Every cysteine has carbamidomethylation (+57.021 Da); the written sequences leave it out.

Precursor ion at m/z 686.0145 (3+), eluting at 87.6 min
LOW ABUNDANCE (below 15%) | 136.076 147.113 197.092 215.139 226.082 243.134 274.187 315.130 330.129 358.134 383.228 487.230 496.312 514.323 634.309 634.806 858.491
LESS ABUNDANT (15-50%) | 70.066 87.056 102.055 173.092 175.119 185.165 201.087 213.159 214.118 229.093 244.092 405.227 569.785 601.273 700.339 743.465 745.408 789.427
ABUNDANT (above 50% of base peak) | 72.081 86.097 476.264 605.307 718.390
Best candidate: VNSYHVPLNNEALEAMVR
Probability: 0.50
Runners-up: VNSYHVPINNEALEAMVR, 0.50
The sequence fits with Ile and with Leu.
Precursor neutral mass: 2055.022 Da
Identified fragments for the leading candidate: 175.12 y1, 274.19 y2, 405.23 y3, 476.26 y4, 605.31 y5, 718.39 y6, 789.43 y7, 214.12 b2, 601.27 b5, 700.34 b6, 569.79 b10²⁺, 634.31 b11²⁺, 197.09 b2-NH3, 173.09 internal-EA-CO, 201.09 internal-EA, 215.14 internal-LE-CO, 226.08 internal-NE-H2O, 229.09 internal-NN, 243.13 internal-LE, 244.09 internal-NE, 315.13 internal-NEA, 358.13 internal-NNE, 487.23 internal-SYHV, 70.07 P immonium, 72.08 V immonium, 86.10 L/I immonium, 87.06 N immonium, 102.06 E immonium, 136.08 Y immonium, 634.81 b11²⁺ iso1

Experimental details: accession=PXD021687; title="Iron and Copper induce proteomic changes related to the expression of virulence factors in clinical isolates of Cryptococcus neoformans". Sample species: Cryptococcus neoformans VNI. Proteolysis was carried out with trypsin. The instrument used was Q Exactive HF.